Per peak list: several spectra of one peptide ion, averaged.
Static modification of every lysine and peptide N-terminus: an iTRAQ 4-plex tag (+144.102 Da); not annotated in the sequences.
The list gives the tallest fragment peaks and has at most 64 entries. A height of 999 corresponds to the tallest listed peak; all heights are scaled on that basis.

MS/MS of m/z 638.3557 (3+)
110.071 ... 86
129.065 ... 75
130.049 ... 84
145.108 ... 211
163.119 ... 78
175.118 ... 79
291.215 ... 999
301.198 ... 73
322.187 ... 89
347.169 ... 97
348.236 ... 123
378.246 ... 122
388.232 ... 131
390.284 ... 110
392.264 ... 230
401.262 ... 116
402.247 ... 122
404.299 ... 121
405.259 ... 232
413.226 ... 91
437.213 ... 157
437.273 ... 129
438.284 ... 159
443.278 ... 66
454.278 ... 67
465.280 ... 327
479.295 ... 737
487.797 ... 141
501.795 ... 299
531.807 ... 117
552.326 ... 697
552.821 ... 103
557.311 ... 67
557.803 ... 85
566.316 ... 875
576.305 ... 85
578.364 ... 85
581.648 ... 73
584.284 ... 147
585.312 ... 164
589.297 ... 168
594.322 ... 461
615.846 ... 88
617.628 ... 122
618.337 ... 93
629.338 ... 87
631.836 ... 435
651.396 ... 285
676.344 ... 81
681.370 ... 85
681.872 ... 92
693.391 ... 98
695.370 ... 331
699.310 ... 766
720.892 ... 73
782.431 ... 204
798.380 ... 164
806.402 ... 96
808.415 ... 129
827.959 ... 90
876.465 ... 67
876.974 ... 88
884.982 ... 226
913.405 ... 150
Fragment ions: y1 +K at 291.215, y2 +N at 405.259, y3 +F at 552.326, y4 +V at 651.396, y5 +M at 782.431, y9 2+ at 720.892, y11 2+ +TI at 827.959, b5 2+ at 437.273, b6 2+ +E at 501.795, b7 2+ +E at 566.316, b8 2+ +M at 631.836, b9 2+ +V at 681.370, y2-NH3 at 388.232, b7-H2O 2+ at 557.311, b7-NH3 2+ at 557.803, whole tag at 145.108, b9 2+ iso1 at 681.872
Best candidate: NTIKQEEMVFNK
Chance of being right: 99%
Mods: only the fixed ones
Share of listed intensity explained: 40%
Bond coverage: 9 of 11

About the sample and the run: Organism(s): Plasmodium falciparum. Dissociation method: HCD.